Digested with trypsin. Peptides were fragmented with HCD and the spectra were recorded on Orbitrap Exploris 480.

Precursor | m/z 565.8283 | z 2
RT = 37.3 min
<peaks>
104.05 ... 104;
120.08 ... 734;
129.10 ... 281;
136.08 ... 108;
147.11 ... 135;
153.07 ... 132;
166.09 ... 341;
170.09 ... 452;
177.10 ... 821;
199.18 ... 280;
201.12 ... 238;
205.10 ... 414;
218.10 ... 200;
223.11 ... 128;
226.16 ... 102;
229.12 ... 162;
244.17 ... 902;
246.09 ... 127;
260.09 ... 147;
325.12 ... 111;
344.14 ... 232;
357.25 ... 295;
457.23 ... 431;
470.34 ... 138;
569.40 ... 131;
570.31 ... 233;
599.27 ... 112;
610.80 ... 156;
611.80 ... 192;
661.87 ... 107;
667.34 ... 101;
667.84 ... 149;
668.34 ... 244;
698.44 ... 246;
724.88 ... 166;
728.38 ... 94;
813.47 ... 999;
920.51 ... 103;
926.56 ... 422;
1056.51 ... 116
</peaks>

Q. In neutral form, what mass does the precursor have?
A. Taking the proton mass 1.00728 off the m/z and then multiplying by 2 gives 1129.642 Da.

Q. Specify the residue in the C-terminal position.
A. It is lysine (K).

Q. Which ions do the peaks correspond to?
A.
813.47 → y7
244.17 → y2
177.10 → a2
120.08 → immonium F
457.23 → internal-IDEV
926.56 → y8
205.10 → b2
357.25 → y3
129.10 → y1-H2O
698.44 → y6
201.12 → internal-ID-CO
344.14 → internal-DEV
229.12 → internal-ID
470.34 → y4
147.11 → y1
569.40 → y5
226.16 → y2-H2O

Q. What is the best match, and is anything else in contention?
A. GFIDEVILPK, 99%

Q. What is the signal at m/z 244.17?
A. m/z 244.17 is due to y2, that is, the last 2 residues (PK), charge 1+.

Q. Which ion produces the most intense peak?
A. m/z 813.47 corresponds to y7, i.e. the last 7 residues (DEVILPK), charge 1+.

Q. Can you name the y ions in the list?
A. y1, y2, y3, y4, y5, y6, y7 and y8.

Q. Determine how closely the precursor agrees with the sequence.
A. The mass error is +3.3 ppm, as the calculated m/z is 565.8264.